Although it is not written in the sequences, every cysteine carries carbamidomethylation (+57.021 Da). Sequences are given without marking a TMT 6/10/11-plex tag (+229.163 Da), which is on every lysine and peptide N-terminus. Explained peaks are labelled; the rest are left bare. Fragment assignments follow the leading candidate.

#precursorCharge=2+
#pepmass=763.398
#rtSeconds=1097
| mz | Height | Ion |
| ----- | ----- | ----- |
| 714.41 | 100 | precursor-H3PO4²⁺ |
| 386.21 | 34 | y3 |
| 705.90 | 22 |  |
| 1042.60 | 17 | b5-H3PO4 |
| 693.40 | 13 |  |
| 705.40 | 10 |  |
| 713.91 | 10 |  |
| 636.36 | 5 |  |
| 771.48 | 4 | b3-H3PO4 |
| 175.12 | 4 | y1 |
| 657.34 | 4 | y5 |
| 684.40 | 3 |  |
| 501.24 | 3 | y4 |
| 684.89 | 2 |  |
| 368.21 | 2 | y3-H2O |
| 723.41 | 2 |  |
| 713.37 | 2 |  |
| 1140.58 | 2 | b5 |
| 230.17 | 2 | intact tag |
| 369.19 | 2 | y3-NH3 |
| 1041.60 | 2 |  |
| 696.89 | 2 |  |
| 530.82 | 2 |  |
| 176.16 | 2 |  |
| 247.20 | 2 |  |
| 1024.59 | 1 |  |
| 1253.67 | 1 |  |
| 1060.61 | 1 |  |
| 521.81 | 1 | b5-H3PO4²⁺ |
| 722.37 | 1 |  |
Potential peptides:
* S[+79.9663]KDRDPNR [0.99]
Explained intensity: 68%
Backbone bonds with an ion: 4 of 7
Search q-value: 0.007
Species: Mus musculus
Precursor neutral mass: 1524.781 Da
Residues whose order the peaks leave open: S1-D3, P6-N7

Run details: Taxonomy: Mus musculus. Sample details: material: liver; extract: phosphopeptides (IMAC enrichment). Proteins were digested with trypsin. MS/MS on Q Exactive Plus, fragmentation by HCD.